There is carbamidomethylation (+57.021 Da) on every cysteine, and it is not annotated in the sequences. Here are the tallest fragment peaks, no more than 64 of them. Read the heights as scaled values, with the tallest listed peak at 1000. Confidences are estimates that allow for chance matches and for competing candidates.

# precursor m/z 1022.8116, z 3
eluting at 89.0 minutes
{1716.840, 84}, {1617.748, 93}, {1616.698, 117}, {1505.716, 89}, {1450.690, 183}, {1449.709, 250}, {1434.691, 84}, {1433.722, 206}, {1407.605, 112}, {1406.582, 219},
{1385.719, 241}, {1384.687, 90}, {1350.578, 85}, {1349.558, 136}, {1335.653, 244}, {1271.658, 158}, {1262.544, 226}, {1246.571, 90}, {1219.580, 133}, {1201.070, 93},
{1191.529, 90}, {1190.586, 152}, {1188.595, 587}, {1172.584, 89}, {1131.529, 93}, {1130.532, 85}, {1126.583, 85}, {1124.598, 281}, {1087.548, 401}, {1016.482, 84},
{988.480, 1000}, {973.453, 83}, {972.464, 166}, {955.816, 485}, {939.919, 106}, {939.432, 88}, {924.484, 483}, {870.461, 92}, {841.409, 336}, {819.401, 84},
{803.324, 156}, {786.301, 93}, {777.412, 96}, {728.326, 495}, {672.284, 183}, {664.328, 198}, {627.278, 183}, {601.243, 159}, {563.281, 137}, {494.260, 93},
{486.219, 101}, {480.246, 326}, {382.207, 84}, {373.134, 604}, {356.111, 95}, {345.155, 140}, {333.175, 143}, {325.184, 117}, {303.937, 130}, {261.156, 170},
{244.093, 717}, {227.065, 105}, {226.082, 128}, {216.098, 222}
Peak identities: 333.175 y3 +GEK, 480.246 y4 +F, 627.278 y5 +M[Oxidation], 728.326 y6 +T, 841.409 y7 +L, 988.480 y8 +F, 1087.548 y9 +V, 1188.595 y10 +T, 1335.653 y11 +F, 1449.709 y12 +N, 1716.840 y15 +GPI, 244.093 b2 +NE, 373.134 b3 +E, 486.219 b4 +L, 601.243 b5 +D, 672.284 b6 +A, 803.324 b7 +M, 1262.544 b11, 1349.558 b12 +S, 1406.582 b13 +G, 939.432 b17²⁺, 563.281 y5-CH4SO, 664.328 y6-CH4SO, 777.412 y7-CH4SO, 924.484 y8-CH4SO, 1124.598 y10-CH4SO, 1271.658 y11-CH4SO, 226.082 b2-H2O, 227.065 b2-NH3, 356.111 b3-NH3, 786.301 b7-NH3, 216.098 a2, 1016.482 precursor-H2O³⁺, 325.184 internal PIN, 382.207 internal GPIN
Candidate sequences:
1) NEELDAMMKEASGPINFTVFLTM[Oxidation]FGEK as its M+1 isotope (50%)
2) NEELDAMMKEASGPIN[Deamidated]FTVFLTM[Oxidation]FGEK (40%)
Measured neutral mass: 3065.413 Da (M+1 peak)

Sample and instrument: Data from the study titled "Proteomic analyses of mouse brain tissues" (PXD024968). The sample was prepared from Mus musculus. The study examines brain proteome changes in a creatine transporter (Slc6a8) knockout mouse model of creatine transporter deficiency and the effect of intranasal dodecyl creatine ester treatment. Label-free proteomics was done on cortex, hippocampus, cerebellum, brain stem and muscle from wild-type, vehicle-treated knockout and treated knockout mice (8 per group). This run set holds vehicle-treated knockout and wild-type mice. Proteins were digested with trypsin. The peptide ions were fragmented by HCD; the mass spectrometer was Q Exactive HF.